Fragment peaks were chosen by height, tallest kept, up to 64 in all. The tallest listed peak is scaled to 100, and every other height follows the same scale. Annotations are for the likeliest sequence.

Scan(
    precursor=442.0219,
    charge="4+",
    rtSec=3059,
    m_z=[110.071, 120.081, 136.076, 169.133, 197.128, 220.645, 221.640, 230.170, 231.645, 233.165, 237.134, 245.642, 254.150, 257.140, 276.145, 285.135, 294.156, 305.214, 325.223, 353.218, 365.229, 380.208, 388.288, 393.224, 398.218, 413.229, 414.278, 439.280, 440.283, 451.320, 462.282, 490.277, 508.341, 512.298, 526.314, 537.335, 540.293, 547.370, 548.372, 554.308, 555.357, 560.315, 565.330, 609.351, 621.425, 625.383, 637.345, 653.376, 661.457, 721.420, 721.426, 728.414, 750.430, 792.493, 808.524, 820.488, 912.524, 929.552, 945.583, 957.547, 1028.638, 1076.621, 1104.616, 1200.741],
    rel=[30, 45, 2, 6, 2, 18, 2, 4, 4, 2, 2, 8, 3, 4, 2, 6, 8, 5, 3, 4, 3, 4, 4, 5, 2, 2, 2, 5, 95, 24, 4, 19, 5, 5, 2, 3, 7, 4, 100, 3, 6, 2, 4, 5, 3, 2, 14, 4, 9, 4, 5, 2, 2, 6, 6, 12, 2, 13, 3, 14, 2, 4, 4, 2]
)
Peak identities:
y1	451.320
y2	548.372
y3	661.457
y4	808.524
y5	945.583
y8	1200.741
b2	565.330
b4	721.420
b5	820.488
b6	957.547
b7	1104.616
b8(2+)	609.351
a1	440.283
a2	537.335
a5	792.493
a6	929.552
a7	1076.621
int(PV-CO)	169.133
int(PV)	197.128
int(VH)	237.134
int(PVG)	254.150
int(HF-CO)	257.140
int(HF)	285.135
int(GVH)	294.156
int(PVGV)	353.218
int(VGVH)	393.224
int(HFL)	398.218
int(PVGVH)	490.277
int(PVGVHF)	637.345
imm H	110.071
imm F	120.081
imm Y	136.076
cleaved tag	305.214
Peptide: (+304.21)-YPVGVHFLPK(+304.21)
Assignment confidence: 99%
Next best: none close
Chemical formula: C74[13C]14H135N15[15N]4O18
Theoretical neutral mass: 1764.0584 Da
Intensity explained: 79%
Cleavages seen: 7 of 9
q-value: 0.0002

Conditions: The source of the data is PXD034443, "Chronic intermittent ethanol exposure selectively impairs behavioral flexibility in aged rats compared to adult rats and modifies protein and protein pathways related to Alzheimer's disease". organism=Rattus norvegicus. Conditions of this sample: material: hippocampus; time: young adult (8 weeks old at start); tmt mix: ethanol gavage and water gavage rats; fraction: 22. Digested with trypsin. The instrument was Q Exactive HF.